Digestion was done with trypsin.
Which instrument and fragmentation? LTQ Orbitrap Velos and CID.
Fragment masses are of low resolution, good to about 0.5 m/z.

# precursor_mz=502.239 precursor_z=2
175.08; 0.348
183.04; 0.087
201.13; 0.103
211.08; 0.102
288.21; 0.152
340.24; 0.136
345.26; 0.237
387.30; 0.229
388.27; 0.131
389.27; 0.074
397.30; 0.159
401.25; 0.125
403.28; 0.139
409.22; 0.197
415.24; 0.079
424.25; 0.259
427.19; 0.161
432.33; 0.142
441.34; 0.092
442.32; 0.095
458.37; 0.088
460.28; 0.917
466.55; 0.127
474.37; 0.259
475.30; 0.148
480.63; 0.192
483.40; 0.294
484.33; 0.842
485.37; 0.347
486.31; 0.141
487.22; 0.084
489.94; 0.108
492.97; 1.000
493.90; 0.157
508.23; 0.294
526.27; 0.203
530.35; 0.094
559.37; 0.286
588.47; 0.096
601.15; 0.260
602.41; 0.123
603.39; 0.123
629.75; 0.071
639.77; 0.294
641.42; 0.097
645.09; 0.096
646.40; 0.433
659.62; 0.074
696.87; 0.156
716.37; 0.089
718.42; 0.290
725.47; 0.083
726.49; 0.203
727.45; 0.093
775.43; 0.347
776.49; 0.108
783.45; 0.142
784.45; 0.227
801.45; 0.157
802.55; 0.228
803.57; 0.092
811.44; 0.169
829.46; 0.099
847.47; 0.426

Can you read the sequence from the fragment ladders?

Since the precursor at m/z 502.239 has charge 2+, its neutral mass is 1002.463 Da.

From the C-terminus, the y series, with water plus one proton (19.018) as its origin:
y1 175.08: +156.06 = R
y2 288.21: +113.13 = L/I
y3 403.28: +115.07 = D
y4 474.37: +71.09 = A
y5 603.39: +129.02 = E
y6 718.42: +115.03 = D
y7 847.47: +129.05 = E
What remains between the final y ion and the whole peptide (MH+)? 156.00 = a gap that could be R, or G + V

b ions read from the N-terminal end; the starting point is a proton (1.007):
b(n) 401.25: +400.24 = a gap, left open
b(n) 530.35: +129.10 = E
b(n) 716.37: +186.02 = a gap that could be W, or A + D, or E + G, or S + V
b(n) 829.46: +113.09 = L/I
MH+ - H2O - last b ion: 156.00 = R

Putting the steps together: <156.00>EDEADLR. This is not a full sequence. L = Leu or Ile.

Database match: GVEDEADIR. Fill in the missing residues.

156.00 Da is GV, whose residues add up to 156.090.
The peptide's calculated mass is 1002.462 Da.

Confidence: very high
Annotated peaks: 175.08 (y1); 288.21 (y2); 401.25 (b4); 403.28 (y3); 415.24 (y7-18^2+); 424.25 (y7^2+); 474.37 (y4); 492.97 (prec-18^2+); 530.35 (b5); 603.39 (y5); 716.37 (b7); 718.42 (y6); 811.44 (b8-18); 829.46 (b8); 847.47 (y7)